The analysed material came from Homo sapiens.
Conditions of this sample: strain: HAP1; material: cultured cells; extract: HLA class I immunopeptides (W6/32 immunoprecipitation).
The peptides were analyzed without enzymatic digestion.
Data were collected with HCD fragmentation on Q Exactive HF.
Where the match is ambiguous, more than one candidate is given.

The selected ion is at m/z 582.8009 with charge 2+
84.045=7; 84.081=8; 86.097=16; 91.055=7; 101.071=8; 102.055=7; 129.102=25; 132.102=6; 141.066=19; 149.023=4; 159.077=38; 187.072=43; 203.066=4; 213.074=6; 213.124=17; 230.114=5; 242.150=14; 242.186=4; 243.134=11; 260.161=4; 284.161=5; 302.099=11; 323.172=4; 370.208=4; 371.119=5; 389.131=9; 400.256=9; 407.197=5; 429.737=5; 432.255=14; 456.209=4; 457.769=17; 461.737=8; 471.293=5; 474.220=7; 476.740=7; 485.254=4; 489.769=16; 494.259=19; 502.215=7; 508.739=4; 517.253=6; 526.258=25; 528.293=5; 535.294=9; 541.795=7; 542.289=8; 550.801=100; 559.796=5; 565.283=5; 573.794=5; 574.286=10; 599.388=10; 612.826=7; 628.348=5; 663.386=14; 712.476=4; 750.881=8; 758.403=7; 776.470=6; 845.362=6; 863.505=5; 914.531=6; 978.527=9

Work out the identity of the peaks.
132.102 y1; 260.161 y2; 407.197 y3; 535.294 y4; 663.386 y5; 776.470 y6; 863.505 y7; 432.255 y7^2; 978.527 y8; 489.769 y8^2; 187.072 b2; 302.099 b3; 389.131 b4; 502.215 b5; 758.403 b7; 517.253 b9^2; 242.150 y2-18; 243.134 y2-17; 471.293 y4-64; 599.388 y5-64; 712.476 y6-64; 400.256 y7-64^2; 914.531 y8-64; 457.769 y8-64^2; 371.119 b4-18; 508.739 b9-17^2; 159.077 a2; 474.220 a5; 550.801 precursor-64^2; 573.794 precursor-18^2; 574.286 precursor-17^2; 84.045 immonium E-18; 84.081 immonium K-17; 86.097 immonium L/I; 101.071 immonium Q; 102.055 immonium E

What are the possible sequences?
GEDSLKKM(+15.99)QL
Estimated probability: 99%

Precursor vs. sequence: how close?
Compared with the calculated m/z (582.8001), the error amounts to +1.4 ppm.